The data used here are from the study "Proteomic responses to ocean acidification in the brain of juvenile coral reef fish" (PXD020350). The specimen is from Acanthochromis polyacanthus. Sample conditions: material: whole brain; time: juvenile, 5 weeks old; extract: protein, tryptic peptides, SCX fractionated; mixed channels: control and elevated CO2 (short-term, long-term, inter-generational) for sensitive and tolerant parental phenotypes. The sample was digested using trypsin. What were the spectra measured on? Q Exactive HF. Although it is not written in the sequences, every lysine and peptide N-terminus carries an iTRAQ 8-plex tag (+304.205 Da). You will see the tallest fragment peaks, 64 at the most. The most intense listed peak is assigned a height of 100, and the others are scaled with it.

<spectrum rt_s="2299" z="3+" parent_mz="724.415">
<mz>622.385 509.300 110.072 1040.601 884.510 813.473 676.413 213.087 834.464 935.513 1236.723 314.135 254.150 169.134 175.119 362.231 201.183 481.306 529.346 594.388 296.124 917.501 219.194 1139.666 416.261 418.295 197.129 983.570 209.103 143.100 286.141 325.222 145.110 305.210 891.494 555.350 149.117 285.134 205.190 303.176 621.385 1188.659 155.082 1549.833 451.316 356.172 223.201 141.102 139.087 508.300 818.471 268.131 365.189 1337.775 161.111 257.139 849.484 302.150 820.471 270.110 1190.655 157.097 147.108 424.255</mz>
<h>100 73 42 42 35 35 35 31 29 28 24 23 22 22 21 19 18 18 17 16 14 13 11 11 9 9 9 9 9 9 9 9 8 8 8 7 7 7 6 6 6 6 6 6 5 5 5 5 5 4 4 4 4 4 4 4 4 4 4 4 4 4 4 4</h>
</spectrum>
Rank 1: GFIPDTPVGVAHFLLQR
Confidence: 99%
Close rivals: none
PTMs: only the fixed ones
Calculated monoisotopic mass: 2170.2206 Da
Bond coverage: 15 of 16
Observed mass: 2170.223 Da
Peak assignments: 175.119 y1 +R, 303.176 y2 +Q, 416.261 y3 +L, 529.346 y4 +L, 676.413 y5 +F, 813.473 y6 +H, 884.510 y7 +A, 983.570 y8 +V, 1040.601 y9 +G, 1139.666 y10 +V, 1236.723 y11 +P, 1337.775 y12 +T, 1549.833 y14 +PD, 362.231 b1 +G, 509.300 b2 +F, 622.385 b3 +I, 834.464 b5 +PD, 935.513 b6 +T, 1188.659 b9 +PVG, 917.501 b6-H2O, 481.306 a2, 594.388 a3, 157.097 VG internal, 169.134 PV-CO internal, 197.129 PV internal, 209.103 AH internal, 213.087 PD internal, 254.150 PVG internal, 257.139 HF-CO internal, 285.134 HF internal, 296.124 PDT-H2O internal, 314.135 PDT internal, 356.172 AHF internal, 424.255 PVGVA internal, 110.072 imm H, 305.210 cleaved tag